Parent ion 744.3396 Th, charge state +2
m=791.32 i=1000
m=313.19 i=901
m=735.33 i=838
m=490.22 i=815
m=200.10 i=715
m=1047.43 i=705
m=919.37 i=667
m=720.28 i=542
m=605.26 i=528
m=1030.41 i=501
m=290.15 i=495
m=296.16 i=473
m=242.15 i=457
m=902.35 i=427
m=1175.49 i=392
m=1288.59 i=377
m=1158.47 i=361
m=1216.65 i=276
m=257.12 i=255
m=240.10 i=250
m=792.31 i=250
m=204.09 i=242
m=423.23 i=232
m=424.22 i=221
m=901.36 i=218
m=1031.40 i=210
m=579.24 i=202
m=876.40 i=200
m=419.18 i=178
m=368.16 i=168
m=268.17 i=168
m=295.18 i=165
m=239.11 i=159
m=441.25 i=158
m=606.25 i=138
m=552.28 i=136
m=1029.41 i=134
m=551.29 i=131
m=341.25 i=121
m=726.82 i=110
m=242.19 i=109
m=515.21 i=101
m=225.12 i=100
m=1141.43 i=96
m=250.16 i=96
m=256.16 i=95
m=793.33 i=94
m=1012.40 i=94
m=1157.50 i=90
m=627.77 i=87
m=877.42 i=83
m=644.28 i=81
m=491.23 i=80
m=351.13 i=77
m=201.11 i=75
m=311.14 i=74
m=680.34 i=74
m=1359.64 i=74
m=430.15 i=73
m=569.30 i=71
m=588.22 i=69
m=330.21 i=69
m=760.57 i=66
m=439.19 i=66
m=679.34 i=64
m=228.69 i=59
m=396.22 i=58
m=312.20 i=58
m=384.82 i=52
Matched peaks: 200.10 b2 | 242.15 internal-LQ | 290.15 y2 | 295.18 b3-H2O | 296.16 b3-NH3 | 313.19 b3 | 423.23 b4-H2O | 424.22 b4-NH3 | 441.25 b4 | 490.22 y4 | 515.21 y9-H2O++ | 551.29 b5-H2O | 552.28 b5-NH3 | 569.30 b5 | 579.24 y10-H2O++ | 588.22 y5-NH3 | 605.26 y5 | 679.34 b6-H2O | 680.34 b6-NH3 | 720.28 y6 | 735.33 parent-H2O++ | 791.32 y7 | 901.36 y8-H2O | 902.35 y8-NH3 | 919.37 y8 | 1029.41 y9-H2O | 1030.41 y9-NH3 | 1047.43 y9 | 1157.50 y10-H2O | 1158.47 y10-NH3 | 1175.49 y10 | 1288.59 y11 | 1359.64 y12
Assignment: QALQQQADDAEDR
Confidence: almost certain, 99%
Chemical formula: C58H94N20O26
Theoretical neutral mass: 1486.6648 Da
Error: -0.1 ppm
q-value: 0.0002
Taxon: Rattus norvegicus
Specificity: one end was not made by the enzyme

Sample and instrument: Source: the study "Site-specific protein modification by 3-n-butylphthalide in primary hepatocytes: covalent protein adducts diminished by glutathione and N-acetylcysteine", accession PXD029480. Organism(s): Rattus norvegicus. Protease used: trypsin. Source instrument: Q Exactive HF-X.